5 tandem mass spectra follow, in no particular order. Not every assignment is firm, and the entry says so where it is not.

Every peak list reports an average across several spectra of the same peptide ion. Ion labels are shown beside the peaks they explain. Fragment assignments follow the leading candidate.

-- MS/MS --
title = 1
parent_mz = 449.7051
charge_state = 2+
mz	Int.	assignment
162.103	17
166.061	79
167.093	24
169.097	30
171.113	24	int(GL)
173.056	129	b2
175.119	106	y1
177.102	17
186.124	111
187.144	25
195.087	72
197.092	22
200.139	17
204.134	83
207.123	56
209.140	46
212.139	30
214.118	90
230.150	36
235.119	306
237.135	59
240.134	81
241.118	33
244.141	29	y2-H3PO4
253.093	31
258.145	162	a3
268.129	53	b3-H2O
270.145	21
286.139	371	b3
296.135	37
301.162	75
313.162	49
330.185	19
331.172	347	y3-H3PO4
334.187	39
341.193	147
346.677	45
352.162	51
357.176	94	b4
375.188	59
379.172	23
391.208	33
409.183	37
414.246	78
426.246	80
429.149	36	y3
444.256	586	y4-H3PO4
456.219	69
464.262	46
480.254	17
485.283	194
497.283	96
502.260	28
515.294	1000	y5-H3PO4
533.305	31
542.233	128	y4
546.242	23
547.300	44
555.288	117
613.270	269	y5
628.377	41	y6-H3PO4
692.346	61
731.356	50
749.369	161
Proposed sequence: DGLALSS(+79.97)R
P(correct): 0.80
Next best: DGLALS(+79.97)SR - 0.20
The doubt is over which residue is modified.

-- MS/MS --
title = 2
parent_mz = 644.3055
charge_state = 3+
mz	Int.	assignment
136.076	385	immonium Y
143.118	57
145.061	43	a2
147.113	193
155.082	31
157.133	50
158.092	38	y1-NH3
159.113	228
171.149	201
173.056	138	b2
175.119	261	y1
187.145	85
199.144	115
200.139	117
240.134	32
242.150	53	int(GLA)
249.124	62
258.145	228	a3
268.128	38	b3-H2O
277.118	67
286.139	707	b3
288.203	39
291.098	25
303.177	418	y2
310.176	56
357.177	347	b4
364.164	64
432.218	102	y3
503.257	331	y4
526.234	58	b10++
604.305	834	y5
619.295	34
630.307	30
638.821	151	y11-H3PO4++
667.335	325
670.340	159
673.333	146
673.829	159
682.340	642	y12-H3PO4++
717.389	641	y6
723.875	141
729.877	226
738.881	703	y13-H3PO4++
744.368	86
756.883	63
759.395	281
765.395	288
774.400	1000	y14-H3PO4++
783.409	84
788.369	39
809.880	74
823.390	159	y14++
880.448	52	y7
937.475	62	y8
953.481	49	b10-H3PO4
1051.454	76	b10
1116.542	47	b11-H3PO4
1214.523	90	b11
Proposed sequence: DGLALSS(+79.97)RNGYLTAEQR
P(correct): 0.90
Next best: DGLALS(+79.97)SRNGYLTAEQR - 0.05
The doubt is over which residue is modified.

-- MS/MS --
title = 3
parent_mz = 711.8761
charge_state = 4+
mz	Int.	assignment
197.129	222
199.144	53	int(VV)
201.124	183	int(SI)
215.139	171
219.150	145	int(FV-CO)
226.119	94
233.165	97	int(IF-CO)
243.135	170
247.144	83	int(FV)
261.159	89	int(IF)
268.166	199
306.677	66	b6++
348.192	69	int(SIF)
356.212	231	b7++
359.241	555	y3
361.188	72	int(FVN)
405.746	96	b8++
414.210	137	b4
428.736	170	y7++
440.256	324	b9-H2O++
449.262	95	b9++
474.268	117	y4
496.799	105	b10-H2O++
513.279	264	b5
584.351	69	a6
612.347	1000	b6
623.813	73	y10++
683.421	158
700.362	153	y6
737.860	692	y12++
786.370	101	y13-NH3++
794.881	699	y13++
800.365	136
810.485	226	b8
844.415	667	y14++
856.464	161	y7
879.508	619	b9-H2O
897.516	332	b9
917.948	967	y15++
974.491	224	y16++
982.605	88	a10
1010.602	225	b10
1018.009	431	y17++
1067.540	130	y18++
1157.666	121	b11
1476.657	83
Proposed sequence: ARADVVVVSIFVNPMQFDRPEDLAR
P(correct): 0.99

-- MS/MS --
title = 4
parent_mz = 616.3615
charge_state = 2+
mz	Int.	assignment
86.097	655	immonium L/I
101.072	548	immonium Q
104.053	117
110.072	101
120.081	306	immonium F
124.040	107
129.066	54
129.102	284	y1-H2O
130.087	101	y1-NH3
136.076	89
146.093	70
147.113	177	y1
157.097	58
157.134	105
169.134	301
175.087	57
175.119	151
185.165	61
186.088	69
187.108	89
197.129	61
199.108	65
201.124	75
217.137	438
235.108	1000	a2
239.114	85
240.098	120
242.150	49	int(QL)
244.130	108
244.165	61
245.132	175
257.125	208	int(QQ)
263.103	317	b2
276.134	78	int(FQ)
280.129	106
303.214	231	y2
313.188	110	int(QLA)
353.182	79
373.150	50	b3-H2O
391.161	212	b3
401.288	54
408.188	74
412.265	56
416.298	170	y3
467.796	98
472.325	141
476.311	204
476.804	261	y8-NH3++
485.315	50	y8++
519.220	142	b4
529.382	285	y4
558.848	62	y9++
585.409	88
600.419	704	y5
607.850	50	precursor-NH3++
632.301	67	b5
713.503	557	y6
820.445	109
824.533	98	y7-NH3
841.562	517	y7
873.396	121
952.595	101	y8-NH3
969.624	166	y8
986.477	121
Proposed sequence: DFQQLALIRK
P(correct): 0.99

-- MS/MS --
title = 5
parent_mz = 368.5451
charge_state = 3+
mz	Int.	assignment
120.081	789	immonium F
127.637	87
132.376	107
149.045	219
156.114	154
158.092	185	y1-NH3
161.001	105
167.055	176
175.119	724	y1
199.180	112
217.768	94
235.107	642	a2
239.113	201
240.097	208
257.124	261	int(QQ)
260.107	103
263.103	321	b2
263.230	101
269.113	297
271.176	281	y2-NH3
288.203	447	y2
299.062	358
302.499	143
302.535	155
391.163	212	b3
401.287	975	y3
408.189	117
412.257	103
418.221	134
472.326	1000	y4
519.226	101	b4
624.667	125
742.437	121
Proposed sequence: DFQQLALIR
P(correct): 0.99

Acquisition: The material is from Escherichia coli. The spectra were recorded with HCD fragmentation.